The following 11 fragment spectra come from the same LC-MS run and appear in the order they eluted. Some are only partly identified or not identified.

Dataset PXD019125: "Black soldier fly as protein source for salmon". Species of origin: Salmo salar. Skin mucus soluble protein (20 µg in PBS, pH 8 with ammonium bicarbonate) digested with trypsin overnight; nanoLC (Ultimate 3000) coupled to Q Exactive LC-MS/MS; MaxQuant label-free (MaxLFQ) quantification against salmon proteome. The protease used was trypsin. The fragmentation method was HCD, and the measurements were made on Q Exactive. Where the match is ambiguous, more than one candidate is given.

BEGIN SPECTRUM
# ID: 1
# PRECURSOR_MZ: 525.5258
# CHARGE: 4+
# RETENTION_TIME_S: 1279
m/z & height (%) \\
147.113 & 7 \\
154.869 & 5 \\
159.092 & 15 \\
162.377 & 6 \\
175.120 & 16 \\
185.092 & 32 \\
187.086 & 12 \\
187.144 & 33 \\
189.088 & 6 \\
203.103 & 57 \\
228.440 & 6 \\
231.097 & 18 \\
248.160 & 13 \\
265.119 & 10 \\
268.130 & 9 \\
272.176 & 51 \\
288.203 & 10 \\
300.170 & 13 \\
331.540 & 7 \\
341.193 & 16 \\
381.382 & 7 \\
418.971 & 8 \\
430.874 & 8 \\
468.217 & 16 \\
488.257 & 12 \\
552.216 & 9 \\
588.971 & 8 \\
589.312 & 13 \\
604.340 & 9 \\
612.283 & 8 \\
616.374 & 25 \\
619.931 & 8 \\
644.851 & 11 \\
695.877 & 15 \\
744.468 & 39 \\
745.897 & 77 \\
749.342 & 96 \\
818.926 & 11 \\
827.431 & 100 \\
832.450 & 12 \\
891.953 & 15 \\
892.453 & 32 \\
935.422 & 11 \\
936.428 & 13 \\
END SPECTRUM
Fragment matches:
y1	175.12
a2	187.14
y2	288.20
y5	616.37
y11++	644.85
y6	744.47
y13++	745.90
y14-NH3++	818.93
y14++	827.43
y15++	891.95
y15++ iso1	892.45
Best hit: ITTEYTTERSGDKSLQLR selected as M+1
Confidence: probable, 90%
Organism: Salmo salar | Order taken from the database: I1-T3, E8-D12, S14-Q16

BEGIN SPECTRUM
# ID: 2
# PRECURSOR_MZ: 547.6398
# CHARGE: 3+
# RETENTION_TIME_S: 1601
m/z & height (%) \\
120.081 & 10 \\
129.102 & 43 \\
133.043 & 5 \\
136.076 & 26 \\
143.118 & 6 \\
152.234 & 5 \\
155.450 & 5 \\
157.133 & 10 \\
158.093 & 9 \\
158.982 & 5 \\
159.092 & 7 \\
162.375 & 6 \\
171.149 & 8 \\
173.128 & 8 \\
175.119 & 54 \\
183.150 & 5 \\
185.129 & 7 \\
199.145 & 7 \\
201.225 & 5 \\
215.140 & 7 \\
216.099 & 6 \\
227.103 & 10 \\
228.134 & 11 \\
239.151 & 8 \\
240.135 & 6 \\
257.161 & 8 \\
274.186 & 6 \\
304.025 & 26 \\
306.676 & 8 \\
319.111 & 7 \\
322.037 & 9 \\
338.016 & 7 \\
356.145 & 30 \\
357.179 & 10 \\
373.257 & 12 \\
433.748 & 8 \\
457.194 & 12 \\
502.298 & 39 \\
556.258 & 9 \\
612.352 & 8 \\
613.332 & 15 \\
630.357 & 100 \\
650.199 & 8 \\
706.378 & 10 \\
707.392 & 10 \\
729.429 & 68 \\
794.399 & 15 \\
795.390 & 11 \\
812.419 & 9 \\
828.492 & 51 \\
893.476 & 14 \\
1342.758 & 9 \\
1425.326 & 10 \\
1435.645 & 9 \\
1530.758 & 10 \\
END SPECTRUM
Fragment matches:
y1-NH3	158.09
int. VV-CO	171.15
y1	175.12
int. VV	199.15
int. PE	227.10
int. VQ	228.13
b2-H2O	239.15
b2-NH3	240.14
b2	257.16
y2	274.19
y5-H2O++	306.68
int. PEE	356.15
b6++	357.18
y3	373.26
int. PEET	457.19
y4	502.30
int. PEETV	556.26
y5-H2O	612.35
y5-NH3	613.33
y5	630.36
y6	729.43
b7-H2O	794.40
b7-NH3	795.39
b7	812.42
y7	828.49
b8-H2O	893.48
Best hit: QKPEETVVVQEVVR selected as M+1
Confidence: secure, 99%
Organism: Salmo salar | Order taken from the database: Q1-K2, P3-T6

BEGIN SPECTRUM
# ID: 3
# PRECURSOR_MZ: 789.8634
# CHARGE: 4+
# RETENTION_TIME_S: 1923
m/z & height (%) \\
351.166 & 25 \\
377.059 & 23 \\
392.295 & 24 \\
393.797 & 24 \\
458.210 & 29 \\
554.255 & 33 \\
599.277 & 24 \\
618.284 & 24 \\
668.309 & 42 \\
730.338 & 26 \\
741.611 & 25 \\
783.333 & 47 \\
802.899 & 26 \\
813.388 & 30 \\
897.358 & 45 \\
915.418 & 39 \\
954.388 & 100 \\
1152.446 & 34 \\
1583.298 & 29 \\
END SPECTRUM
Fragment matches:
b7++	458.21
y4	554.26
y5	668.31
y6	783.33
y7	897.36
b7	915.42
y8	954.39
y10-NH3	1152.45
Best hit: SDKNFHWLIKDDVDTTANTGNDNTYDR selected as M+1
Confidence: uncertain, 60%
Other possibilities: other [uncertain, 40%]

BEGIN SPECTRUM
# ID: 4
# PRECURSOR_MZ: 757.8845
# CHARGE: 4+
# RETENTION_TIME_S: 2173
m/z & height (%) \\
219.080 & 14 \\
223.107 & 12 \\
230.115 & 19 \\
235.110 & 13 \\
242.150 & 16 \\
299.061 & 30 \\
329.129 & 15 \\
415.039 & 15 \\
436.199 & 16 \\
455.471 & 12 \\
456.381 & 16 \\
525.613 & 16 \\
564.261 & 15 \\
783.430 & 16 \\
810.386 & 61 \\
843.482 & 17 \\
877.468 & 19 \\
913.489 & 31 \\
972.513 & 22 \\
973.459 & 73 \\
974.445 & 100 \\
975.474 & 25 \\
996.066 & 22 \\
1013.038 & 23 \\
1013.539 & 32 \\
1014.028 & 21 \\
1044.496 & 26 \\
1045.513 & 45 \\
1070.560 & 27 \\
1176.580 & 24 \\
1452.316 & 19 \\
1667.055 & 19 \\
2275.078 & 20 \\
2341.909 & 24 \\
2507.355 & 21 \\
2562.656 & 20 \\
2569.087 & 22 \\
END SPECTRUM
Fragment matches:
y13++	783.43
y7	843.48
y15++	877.47
y8	972.51
y18++	1013.04
y18++ iso1	1013.54
y19++	1070.56
y21-NH3++	1176.58
Best hit: ALQC(cam)SVTQDSLASTHSQLKELQEQVAR selected as M+1
Confidence: uncertain, 60%
Other possibilities: other [uncertain, 40%]

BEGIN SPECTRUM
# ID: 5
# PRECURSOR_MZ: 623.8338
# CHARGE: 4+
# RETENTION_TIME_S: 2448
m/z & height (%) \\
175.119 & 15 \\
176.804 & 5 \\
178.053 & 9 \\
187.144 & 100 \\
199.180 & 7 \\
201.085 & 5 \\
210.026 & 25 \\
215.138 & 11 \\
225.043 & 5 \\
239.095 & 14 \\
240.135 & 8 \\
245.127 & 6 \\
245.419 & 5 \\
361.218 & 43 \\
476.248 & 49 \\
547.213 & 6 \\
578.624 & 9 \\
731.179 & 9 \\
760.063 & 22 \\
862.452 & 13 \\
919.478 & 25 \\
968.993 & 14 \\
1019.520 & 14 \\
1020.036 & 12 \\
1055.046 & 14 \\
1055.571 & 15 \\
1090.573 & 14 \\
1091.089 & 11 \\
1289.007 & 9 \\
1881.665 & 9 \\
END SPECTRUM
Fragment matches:
y1	175.12
a2	187.14
b2	215.14
int. PAA	240.14
y2-NH3	245.13
y3	361.22
y4	476.25
y16++	919.48
y17++	968.99
y18++	1019.52
y19++	1055.05
y20++	1090.57
Best hit: TLPAATVDKAREIFTSSNIDVSR selected as M+1
Confidence: probable, 90%
Organism: Salmo salar | Order taken from the database: T1-L2, D8-I19, V21-S22

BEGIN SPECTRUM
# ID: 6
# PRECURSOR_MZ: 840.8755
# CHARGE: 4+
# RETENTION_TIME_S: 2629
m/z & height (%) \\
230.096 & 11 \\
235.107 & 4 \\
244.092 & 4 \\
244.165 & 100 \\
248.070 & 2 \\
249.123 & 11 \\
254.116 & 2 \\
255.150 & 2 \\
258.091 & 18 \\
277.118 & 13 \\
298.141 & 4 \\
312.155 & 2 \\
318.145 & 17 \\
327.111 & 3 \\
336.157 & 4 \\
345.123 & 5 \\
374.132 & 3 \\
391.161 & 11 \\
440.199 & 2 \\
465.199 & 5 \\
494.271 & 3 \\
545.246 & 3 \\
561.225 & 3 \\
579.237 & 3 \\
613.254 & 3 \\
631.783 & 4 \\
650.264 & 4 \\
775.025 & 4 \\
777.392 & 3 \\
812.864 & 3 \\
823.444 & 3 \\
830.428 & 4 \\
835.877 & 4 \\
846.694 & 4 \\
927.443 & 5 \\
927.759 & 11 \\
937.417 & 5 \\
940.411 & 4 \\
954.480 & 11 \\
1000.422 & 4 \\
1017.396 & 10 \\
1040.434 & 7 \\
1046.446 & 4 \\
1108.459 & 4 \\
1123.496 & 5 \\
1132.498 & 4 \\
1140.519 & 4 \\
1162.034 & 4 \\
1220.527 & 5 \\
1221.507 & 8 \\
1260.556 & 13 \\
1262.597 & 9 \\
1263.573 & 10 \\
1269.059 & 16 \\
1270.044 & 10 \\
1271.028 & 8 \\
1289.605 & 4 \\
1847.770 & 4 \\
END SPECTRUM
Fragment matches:
y2	244.17
b3-H2O	318.15
int. PC(cam)S-H2O	327.11
b3	336.16
int. PC(cam)S	345.12
int. FEN	391.16
b4	465.20
y19+++	775.03
y7	777.39
prec-H2O++++	835.88
y8	937.42
y9	1123.50
y19++	1162.03
y10	1260.56
Best hit: TSFENPC(cam)SLSIENEKYAQHWC(cam)SMLSDPK selected as M+2
Confidence: probable, 85%
Other possibilities: other [outside chance, 15%]
Order taken from the database: T1-F3, N5-L9, S10-Q18, S22-D26, P27-K28

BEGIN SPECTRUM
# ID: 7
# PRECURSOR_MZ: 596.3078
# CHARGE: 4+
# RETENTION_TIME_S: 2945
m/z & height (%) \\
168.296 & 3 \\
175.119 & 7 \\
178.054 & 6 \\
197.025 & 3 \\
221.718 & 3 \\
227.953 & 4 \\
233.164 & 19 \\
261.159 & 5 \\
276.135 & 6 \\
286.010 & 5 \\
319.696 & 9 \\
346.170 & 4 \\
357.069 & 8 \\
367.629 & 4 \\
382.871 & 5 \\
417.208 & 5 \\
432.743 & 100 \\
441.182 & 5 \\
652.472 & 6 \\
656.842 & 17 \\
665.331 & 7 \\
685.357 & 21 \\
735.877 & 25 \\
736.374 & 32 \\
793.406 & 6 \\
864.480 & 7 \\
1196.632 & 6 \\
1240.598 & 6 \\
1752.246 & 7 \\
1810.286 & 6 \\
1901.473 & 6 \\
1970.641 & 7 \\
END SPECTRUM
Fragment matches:
y1	175.12
a2	233.16
b2	261.16
int. FQ	276.14
y5++	319.70
y7++	432.74
y11++	656.84
b5	665.33
y12++	685.36
y13++	735.88
b19+++	736.37
y7	864.48
Best hit: FLEFQFVTGGLYDPELGHRR selected as M+1
Confidence: probable, 90%
Organism: Salmo salar | Order taken from the database: F1-L2, E3-Q5, F6-V7, G10-D13, P14-E15, L16-R19

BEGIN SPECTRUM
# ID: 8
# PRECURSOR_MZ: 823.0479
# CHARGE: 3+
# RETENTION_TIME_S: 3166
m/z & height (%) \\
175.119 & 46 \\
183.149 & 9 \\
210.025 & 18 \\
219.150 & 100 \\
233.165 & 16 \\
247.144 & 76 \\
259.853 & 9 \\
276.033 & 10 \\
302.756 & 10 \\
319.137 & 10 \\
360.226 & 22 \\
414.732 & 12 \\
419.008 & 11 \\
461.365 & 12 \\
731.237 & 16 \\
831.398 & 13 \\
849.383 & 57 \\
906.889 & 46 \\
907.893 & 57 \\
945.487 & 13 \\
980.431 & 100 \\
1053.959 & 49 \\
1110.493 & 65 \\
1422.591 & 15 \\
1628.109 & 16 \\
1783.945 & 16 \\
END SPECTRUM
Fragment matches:
y1	175.12
a2	219.15
b2	247.14
b3	360.23
y13++	849.38
y14++	906.89
y15++	980.43
y16++	1053.96
y17++	1110.49
Best hit: FVLFFDC(cam)TSEVC(cam)IDRC(cam)LER selected as M+1
Confidence: probable, 90%
Organism: Salmo salar | Order taken from the database: F1-V2, C7-E18

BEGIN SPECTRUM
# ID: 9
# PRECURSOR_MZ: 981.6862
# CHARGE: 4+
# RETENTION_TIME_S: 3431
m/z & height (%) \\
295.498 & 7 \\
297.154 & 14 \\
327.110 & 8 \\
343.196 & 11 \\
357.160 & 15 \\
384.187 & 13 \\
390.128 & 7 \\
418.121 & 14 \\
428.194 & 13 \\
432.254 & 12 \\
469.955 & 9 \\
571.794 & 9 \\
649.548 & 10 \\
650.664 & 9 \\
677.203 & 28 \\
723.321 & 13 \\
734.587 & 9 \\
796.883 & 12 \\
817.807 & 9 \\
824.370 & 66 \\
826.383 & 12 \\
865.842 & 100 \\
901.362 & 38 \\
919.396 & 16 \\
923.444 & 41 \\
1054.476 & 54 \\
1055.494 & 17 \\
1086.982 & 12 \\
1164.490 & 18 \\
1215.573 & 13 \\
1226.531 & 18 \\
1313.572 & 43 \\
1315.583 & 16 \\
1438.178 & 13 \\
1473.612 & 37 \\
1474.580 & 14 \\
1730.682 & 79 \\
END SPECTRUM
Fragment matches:
int. PQA	297.15
int. VDK	343.20
b3	357.16
int. PQAS	384.19
int. PC(cam)C(cam)	418.12
b4	428.19
y3	432.25
int. PC(cam)C(cam)SGD	677.20
y5	723.32
y6	824.37
y14++	865.84
y15++	901.36
b8	919.40
y7	923.44
y8	1054.48
b11	1164.49
y10	1226.53
y11	1313.57
y12	1473.61
y14	1730.68
Best hit: MPQASFQEMGGMVDKIVATVAPC(cam)C(cam)SGDMVTC(cam)MKER selected as M+2
Confidence: probable, 90%
Organism: Salmo salar | Order taken from the database: M1-Q3, S5-E8, M9-G11, M12-V20, P22-C23, G26-D27, C31-M32, K33-R35

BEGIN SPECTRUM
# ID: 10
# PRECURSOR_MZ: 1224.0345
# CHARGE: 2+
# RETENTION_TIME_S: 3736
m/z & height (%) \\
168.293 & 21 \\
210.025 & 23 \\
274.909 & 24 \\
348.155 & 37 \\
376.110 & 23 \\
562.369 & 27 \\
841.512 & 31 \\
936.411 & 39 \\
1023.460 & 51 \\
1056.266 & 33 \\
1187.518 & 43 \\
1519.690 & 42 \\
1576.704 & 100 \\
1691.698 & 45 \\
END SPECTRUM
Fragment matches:
b3	348.16
y7	936.41
y8	1023.46
y11	1519.69
y12	1576.70
y13	1691.70
Best hit: FAEMLYN(deam)GFWYSPEC(cam)EFVR selected as M+1
Confidence: probable, 85%
Other possibilities: other [outside chance, 15%]
Organism: Salmo salar | Order taken from the database: F1-E3, M4-Y6, F9-Y11, P13-R19

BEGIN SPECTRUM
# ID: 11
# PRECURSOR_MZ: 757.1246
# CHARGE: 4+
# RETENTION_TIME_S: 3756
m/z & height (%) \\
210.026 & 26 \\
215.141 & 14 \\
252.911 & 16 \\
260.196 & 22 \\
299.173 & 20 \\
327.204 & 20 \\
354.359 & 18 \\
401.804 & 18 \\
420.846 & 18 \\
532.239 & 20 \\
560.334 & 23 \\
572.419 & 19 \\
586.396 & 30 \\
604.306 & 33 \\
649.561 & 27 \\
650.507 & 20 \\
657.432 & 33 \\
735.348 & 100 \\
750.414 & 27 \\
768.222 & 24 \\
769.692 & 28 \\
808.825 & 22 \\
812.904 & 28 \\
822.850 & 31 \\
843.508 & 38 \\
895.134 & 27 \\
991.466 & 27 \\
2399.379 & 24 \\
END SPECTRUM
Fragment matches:
y2	260.20
int. AVQ	299.17
int. VQV	327.20
y5	586.40
b5	604.31
y6	657.43
b6	735.35
y7	843.51
b16++	991.47
Best hit: KNVDFMIAEYFEHVEEAEWAVQVLK selected as M+1
Confidence: probable, 90%
Organism: Salmo salar | Order taken from the database: K1-F5, I7-E16, A17-E18, V21-V23, L24-K25